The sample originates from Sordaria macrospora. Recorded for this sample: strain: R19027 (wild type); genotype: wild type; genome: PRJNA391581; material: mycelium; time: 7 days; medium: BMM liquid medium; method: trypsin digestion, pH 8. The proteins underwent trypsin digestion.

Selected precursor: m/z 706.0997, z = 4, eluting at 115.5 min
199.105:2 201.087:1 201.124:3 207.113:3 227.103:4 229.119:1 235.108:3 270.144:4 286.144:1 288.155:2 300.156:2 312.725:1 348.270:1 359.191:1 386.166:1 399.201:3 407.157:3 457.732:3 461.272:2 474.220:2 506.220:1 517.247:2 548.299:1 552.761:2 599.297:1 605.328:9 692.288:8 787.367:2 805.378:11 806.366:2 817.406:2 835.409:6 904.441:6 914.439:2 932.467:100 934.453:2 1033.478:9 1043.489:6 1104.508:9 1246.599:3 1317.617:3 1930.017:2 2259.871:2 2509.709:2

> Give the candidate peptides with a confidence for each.
YAGDVADIVEALSSLADAQPETGSGSGLK
Conf.: firm

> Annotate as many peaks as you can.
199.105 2 unassigned
201.087 1 EA internal
201.124 3 LS internal
207.113 3 a(2)
227.103 4 PE internal
229.119 1 DI internal
235.108 3 b(2)
270.144 4 LSS-H2O internal
286.144 1 unassigned
288.155 2 LSS internal
300.156 2 ADI internal
312.725 1 unassigned
348.270 1 unassigned
359.191 1 ALSS internal
386.166 1 ADAQ internal
399.201 3 unassigned
407.157 3 b(4)
457.732 3 y(10)-H2O²⁺
461.272 2 y(5)
474.220 2 unassigned
506.220 1 b(5)
517.247 2 unassigned
548.299 1 y(6)
552.761 2 unassigned
599.297 1 unassigned
605.328 9 y(7)
692.288 8 b(7)
787.367 2 b(8)-H2O
805.378 11 b(8)
806.366 2 unassigned
817.406 2 y(9)-H2O
835.409 6 y(9)
904.441 6 b(9)
914.439 2 unassigned
932.467 100 y(10)
934.453 2 unassigned
1033.478 9 b(10)
1043.489 6 y(11)-NH3
1104.508 9 b(11)
1246.599 3 y(13)
1317.617 3 y(14)
1930.017 2 unassigned
2259.871 2 unassigned
2509.709 2 unassigned

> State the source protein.
Glycoside hydrolase family 125 protein (SMACR_07631, A0A8S8ZT88), residues 332 to 360.